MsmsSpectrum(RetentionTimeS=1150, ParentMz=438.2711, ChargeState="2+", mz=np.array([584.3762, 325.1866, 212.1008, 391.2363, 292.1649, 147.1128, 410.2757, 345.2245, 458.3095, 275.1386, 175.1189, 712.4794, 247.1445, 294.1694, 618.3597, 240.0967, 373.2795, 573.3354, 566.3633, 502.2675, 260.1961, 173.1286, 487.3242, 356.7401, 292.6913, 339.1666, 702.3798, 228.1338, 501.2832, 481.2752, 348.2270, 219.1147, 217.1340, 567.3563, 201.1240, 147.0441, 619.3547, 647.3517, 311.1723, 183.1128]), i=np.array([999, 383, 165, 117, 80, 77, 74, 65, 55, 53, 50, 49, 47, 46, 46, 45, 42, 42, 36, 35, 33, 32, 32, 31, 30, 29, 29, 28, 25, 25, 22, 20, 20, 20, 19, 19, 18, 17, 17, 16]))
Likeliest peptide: YKPNLIK [99%]
Mass error: +0.0 ppm
Share of listed intensity explained: 68%
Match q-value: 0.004
Observed mass: 874.528 Da
Specificity: one end was not made by the enzyme
Residues whose order the peaks leave open: none
Identified fragments:
147.1128,y1
260.1961,y2
373.2795,y3
487.3242,y4
584.3762,y5
292.6913,y5 2+
712.4794,y6
356.7401,y6 2+
292.1649,b2
567.3563,y5-NH3
348.2270,y6-NH3 2+
275.1386,b2-NH3
212.1008,int(PN)
228.1338,int(NL)
325.1866,int(PNL)

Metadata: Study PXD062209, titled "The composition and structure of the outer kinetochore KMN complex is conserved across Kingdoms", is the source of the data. The sample was sourced from Arabidopsis thaliana. Affinity purification coupled to mass spectrometry in Arabidopsis cell suspension cultures was used to define the composition of the outer kinetochore KMN complex in plants. DSN1, CSM1 (N- and C-terminal GSrhino fusions) and KNL1 (N-terminal fusion) served as baits, each purified in triplicate. Interactors were filtered against a large control AP-MS dataset of non-related baits. Conditions of this sample: material: cell suspension culture; extract: GSrhino affinity purification, on-bead digest. Proteins were subjected to digestion with trypsin. Recorded on Q Exactive.